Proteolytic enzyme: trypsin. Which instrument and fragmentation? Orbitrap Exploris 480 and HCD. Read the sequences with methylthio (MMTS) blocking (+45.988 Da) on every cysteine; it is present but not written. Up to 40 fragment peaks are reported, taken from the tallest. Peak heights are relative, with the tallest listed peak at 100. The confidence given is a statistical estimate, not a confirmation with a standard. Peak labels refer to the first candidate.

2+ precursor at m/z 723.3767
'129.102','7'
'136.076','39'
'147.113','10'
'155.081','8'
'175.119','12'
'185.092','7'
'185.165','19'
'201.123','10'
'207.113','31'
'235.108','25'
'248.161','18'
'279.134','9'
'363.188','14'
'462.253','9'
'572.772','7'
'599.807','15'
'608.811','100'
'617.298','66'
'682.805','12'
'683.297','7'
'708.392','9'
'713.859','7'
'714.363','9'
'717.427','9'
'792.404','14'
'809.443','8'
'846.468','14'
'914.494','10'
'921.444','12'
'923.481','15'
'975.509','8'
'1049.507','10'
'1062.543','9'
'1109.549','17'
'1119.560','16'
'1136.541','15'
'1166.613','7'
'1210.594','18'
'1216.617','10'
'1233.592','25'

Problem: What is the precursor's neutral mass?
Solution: Neutral mass = 2 × (m/z − 1.00728) = 1444.739 Da.

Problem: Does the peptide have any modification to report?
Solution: No modification to report.

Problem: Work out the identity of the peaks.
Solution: 175.119 y1, 792.404 y7, 921.444 y8, 1049.507 y9, 1136.541 y10, 1233.592 y11, 617.298 y11^2, 185.165 a2, 714.363 precursor-H2O^2

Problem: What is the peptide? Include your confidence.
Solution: VIPSQESMQLASR
Posterior probability: 0.99
Probable second peptide in the scan: LDPGSEETQTLVR, charge 2, m/z 722.86; its peaks: 717.427 y6, 846.468 y7, 975.509 y8, 1062.543 y9, 1119.560 y10, 1216.617 y11